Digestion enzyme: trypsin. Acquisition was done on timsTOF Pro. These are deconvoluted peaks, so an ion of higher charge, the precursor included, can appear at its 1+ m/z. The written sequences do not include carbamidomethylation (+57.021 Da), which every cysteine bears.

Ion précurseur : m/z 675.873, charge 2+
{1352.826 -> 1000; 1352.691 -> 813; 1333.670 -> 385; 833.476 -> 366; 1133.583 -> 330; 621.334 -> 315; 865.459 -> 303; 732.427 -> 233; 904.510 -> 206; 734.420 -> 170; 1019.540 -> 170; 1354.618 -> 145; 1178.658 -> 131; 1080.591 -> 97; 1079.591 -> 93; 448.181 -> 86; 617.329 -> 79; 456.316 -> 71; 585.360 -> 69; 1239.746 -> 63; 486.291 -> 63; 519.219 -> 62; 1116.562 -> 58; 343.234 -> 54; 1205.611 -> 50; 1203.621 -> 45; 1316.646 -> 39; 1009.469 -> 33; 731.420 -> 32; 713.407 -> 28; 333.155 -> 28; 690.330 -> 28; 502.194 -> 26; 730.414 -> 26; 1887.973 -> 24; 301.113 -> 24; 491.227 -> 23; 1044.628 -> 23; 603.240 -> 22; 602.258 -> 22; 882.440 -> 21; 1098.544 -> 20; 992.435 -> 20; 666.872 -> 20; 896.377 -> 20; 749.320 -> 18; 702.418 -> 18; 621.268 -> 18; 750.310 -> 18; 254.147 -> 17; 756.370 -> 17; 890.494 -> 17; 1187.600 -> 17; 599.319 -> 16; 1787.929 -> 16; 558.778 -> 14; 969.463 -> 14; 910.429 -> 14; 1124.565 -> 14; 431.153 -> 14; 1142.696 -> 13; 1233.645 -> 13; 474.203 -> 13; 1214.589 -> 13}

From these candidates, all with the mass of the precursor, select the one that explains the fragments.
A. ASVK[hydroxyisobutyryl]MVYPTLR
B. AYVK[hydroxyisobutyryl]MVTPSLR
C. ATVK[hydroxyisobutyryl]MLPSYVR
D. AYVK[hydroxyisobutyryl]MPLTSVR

Candidate C. The b and y ions that match come to 1 for A, 0 for B, 8 for C and 0 for D.

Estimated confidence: strong
Matched peaks: b3-18 (254.147), b4 (486.291), b5-18 (599.319), b5 (617.329), y5 (621.334), precursor-18(2+) (666.872), a6 (702.418), b6 (730.414), y6 (734.420), y7 (865.459), y8 (1079.591), y8+i (1080.591), y9 (1178.658)